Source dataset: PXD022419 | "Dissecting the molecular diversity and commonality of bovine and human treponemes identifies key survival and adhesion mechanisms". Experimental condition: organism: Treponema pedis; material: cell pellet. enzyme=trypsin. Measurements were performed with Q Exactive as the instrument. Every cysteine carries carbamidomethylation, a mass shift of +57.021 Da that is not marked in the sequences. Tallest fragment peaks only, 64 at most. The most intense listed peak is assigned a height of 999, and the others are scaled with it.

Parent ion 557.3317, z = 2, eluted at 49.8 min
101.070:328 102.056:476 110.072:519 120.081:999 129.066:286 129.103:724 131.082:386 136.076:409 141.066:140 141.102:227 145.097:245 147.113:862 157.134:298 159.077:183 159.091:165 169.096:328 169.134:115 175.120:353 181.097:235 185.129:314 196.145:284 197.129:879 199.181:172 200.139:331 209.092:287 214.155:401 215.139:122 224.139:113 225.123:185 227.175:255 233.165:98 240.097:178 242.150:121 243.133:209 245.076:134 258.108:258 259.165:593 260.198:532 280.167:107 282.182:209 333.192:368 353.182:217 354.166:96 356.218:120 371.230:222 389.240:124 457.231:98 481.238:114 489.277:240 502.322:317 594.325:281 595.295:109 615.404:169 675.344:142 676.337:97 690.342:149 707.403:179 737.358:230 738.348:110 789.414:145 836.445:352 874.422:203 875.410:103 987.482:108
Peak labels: 147.113 y1, 260.198 y2, 389.240 y3, 502.322 y4, 615.404 y5, 242.150 b2, 129.103 y1-H2O, 371.230 y3-H2O, 224.139 b2-H2O, 225.123 b2-NH3, 353.182 b3-H2O, 354.166 b3-NH3, 481.238 b4-H2O, 594.325 b5-H2O, 707.403 b6-H2O, 836.445 b7-H2O, 101.070 a1, 214.155 a2, 356.218 int. LLE, 102.056 imm E
Candidate: QLEQLLEIK (confidence 99%)
Chemical formula: C50H88N12O16
Theoretical neutral mass: 1112.6441 Da
Precursor mass error: +4.2 ppm
Bonds covered: 6 of 8
From protein: Diadenylate cyclase (dacA, S6A1H2)
Observed mass: 1112.649 Da